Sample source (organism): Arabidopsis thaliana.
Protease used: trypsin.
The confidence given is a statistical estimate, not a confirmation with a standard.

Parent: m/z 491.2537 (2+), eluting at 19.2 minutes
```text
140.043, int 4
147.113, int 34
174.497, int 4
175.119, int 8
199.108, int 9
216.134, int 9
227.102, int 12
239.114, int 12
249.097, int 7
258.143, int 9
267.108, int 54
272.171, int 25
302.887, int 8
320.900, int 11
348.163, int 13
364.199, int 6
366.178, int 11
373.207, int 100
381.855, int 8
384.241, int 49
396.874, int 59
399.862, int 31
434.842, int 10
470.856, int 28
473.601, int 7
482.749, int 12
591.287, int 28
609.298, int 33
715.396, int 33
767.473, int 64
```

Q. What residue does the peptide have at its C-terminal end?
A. Residue: lysine (K).

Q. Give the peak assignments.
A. 373.207 (y3), 267.108 (b2), 147.113 (y1), 715.396 (y6), 609.298 (b5), 591.287 (b5-H2O), 348.163 (b3-H2O), 239.114 (a2), 227.102 (internal PE), 366.178 (b3), 258.143 (y2-H2O), 199.108 (internal PE-CO), 249.097 (b2-H2O)

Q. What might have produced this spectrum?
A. HEVKDPEK [85%] / other [15%]

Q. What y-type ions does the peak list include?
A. y1, y3 and y6.

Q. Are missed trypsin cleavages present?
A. Uncut after K4; total 1.

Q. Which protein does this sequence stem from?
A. Phytochrome C (PHYC, P14714), residues 892 to 899; it is shared, with other genes numbering 4.

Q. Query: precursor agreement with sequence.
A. The theoretical m/z is 491.2536, which gives an error of +0.1 ppm.